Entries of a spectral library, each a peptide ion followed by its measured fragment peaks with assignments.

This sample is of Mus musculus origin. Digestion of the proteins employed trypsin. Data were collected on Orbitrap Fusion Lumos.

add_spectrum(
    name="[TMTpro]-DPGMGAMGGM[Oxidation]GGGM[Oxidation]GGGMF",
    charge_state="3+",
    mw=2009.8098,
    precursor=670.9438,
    data=[(120.0805, 380, "imm(F)"), (136.0615, 59), (136.0755, 97), (152.0564, 71), (166.0860, 279, "y1"), (175.1187, 101), (217.0811, 65), (227.1135, 79), (230.1699, 116), (262.0853, 64, "internal GGM[Oxidation]"), (297.1266, 64, "y2"), (305.2144, 148, "tag ion"), (312.1300, 73), (319.1069, 92, "internal GGM[Oxidation]G"), (323.2250, 79), (353.1813, 126), (360.0287, 69), (361.0255, 213), (369.1513, 95), (388.2876, 70), (417.2107, 95), (420.2412, 749, "b1"), (426.2086, 62), (451.3199, 290), (522.3569, 56), (539.7518, 55), (574.3154, 648, "b3"), (621.9019, 568), (630.9075, 82), (705.3561, 204, "b4"), (762.3774, 999, "b5"), (805.4204, 103, "a6"), (833.4148, 673, "b6"), (944.4478, 62), (964.4551, 189, "b7"), (1021.4758, 86, "b8"), (1078.4994, 70, "b9"), (1082.6638, 55), (1086.6729, 328), (1225.5312, 61, "b10")]
)
Conf.: 0.90
Other candidates: [TMTpro]-DPGMGAMGGM[Oxidation]GGGMGGGM[Oxidation]F 0.05

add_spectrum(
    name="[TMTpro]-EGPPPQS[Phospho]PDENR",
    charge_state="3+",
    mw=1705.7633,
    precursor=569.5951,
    data=[(175.1187, 66, "y1"), (230.1699, 35), (289.1616, 46, "y2"), (304.1613, 30), (305.2142, 37, "tag ion"), (418.2043, 75, "y3"), (420.2410, 28), (434.2568, 70, "b1"), (451.3196, 32), (473.2676, 39, "b2-H2O"), (490.2756, 50), (491.2783, 999, "b2"), (536.6191, 36), (560.2997, 85), (588.3307, 113, "b3"), (630.2836, 167, "y5"), (699.3051, 90, "y6-H3PO4"), (809.3530, 28), (810.3372, 61), (827.3619, 60, "y7-H3PO4"), (889.3774, 28), (907.3900, 28), (924.4156, 301, "y8-H3PO4"), (941.5567, 55), (942.4267, 34), (1021.4683, 113, "y9-H3PO4"), (1022.3920, 27, "y8"), (1022.6483, 57), (1033.5253, 33), (1039.6392, 31), (1049.5906, 110), (1119.4457, 26, "y9"), (1137.6198, 28), (1189.6492, 50), (1300.6432, 29), (1435.7432, 31), (1451.7542, 261), (1470.7679, 50), (1608.8800, 144), (1626.8925, 48)]
)
Conf.: 0.99